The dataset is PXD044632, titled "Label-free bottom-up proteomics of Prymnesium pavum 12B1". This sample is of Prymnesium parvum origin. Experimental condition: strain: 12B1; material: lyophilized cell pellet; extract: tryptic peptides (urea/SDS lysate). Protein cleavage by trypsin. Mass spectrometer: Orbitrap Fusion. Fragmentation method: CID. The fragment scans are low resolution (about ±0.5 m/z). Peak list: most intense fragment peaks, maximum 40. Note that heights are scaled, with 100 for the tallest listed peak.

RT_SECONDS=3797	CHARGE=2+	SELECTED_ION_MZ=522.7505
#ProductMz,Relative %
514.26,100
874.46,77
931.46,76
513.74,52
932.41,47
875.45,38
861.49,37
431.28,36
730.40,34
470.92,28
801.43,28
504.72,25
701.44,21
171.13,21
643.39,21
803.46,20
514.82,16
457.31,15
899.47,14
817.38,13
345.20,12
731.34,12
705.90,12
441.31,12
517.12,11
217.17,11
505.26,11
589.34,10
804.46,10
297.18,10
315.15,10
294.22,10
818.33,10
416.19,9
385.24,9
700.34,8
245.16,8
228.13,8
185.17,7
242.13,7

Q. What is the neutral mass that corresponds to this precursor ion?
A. 1043.486 Da, from (m/z − 1.00728) × 2.

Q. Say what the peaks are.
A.
y2 +FK	294.22
y3 +F	441.31
y5 +SD	643.39
y6 +S	730.40
y7 +S	817.38
y8 +G	874.46
y9 +G	931.46
b2 +IG	171.13
b3 +G	228.13
b4 +S	315.15
b4-H2O	297.18
p-H2O^2+	513.74
y6 iso1	731.34
y8 iso1	875.45
y9 iso1	932.41

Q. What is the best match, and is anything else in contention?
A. {"IGGSSSDFFK": "99%"}

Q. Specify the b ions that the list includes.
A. b2, b3 and b4.

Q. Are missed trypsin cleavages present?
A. None.

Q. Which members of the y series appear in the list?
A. y2, y3, y5, y6, y7, y8 and y9.